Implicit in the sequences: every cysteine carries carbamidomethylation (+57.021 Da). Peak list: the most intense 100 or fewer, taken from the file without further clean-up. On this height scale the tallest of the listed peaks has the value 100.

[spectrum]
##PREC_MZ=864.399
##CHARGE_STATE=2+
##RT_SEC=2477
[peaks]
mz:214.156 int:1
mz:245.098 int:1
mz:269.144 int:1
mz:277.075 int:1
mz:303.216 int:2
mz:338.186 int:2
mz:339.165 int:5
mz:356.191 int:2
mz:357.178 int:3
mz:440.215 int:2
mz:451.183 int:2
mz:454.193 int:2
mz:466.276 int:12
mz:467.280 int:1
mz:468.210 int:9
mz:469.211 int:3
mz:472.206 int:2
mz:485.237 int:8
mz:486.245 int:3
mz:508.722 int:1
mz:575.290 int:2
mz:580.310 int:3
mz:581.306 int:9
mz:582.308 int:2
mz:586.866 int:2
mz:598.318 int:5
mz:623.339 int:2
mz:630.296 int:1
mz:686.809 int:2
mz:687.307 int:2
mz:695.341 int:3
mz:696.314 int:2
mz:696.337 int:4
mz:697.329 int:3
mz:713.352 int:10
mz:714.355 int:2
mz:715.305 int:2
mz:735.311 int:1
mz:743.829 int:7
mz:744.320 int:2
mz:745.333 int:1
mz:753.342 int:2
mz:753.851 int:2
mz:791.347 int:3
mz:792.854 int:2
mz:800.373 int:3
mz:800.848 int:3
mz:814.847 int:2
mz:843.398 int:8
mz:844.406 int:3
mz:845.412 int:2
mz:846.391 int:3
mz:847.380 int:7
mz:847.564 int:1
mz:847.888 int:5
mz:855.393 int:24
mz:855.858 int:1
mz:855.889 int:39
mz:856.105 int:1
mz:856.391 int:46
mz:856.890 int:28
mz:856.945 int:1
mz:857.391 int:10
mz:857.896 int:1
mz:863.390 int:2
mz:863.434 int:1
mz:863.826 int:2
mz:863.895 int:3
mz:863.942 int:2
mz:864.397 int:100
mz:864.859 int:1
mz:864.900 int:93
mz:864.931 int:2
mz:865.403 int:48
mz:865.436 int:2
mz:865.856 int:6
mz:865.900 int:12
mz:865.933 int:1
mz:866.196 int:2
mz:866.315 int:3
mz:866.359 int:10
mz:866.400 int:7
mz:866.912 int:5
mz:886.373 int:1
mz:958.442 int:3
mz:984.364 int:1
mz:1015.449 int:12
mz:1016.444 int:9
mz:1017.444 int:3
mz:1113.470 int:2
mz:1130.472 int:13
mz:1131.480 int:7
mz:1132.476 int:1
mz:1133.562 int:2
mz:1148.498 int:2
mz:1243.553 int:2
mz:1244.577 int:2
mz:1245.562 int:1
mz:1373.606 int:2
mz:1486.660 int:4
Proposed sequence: QINEIDGDFDDYRK
Match confidence: very high
Also possible: -
Elemental formula: C74H110N20O28; Explained intensity: 83%; Cleavages seen: 13 of 13; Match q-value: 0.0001
Ions assigned: 214.16 -> a2 | 303.22 -> y2 | 338.19 -> b3-H2O | 339.17 -> b3-NH3 | 356.19 -> b3 | 357.18 -> INE internal | 466.28 -> y3 | 467.28 -> y3 iso1 | 468.21 -> b4-NH3 | 469.21 -> b4-NH3 iso1 | 472.21 -> NEID internal | 485.24 -> b4 | 486.25 -> b4 iso1 | 580.31 -> b5-H2O | 581.31 -> y4 | 582.31 -> y4 iso1 | 598.32 -> b5 | 686.81 -> y11++ | 687.31 -> y11++ iso1 | 695.34 -> b6-H2O | 696.31 -> b6-NH3 | 696.34 -> y5 | 713.35 -> b6 | 714.36 -> b6 iso1 | 735.31 -> y12-NH3++ | 743.83 -> y12++ | 753.34 -> b7-NH3 | 791.35 -> b13++ | 800.37 -> y13++ | 843.40 -> y6 | 844.41 -> y6 iso1 | 845.41 -> y6 iso2 | 855.39 -> parent-H2O++ | 855.89 -> parent-NH3++ | 856.39 -> parent-NH3++ iso1 | 856.89 -> parent-NH3++ iso2 | 857.39 -> parent-NH3++ iso3 | 864.40 -> parent++ | 864.90 -> parent++ iso1 | 865.40 -> parent++ iso2 | 865.90 -> parent++ iso3 | 958.44 -> y7 | 1015.45 -> y8 | 1016.44 -> y8 iso1 | 1017.44 -> y8 iso2 | 1113.47 -> y9-NH3 | 1130.47 -> y9 | 1131.48 -> y9 iso1 | 1132.48 -> y9 iso2 | 1243.55 -> y10 | 1486.66 -> y12

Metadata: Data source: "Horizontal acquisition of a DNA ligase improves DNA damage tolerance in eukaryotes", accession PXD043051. Sampled organism(s): Adineta vaga. Bdelloid rotifer Adineta vaga was exposed to X-ray radiation and its soluble proteome was compared with non-irradiated animals at several times after irradiation. The aim was to find proteins induced by ionizing radiation, such as a horizontally acquired DNA ligase. Sample details: material: whole animal soluble protein extract. Protein digestion was performed with trypsin. Instrument used: timsTOF Pro.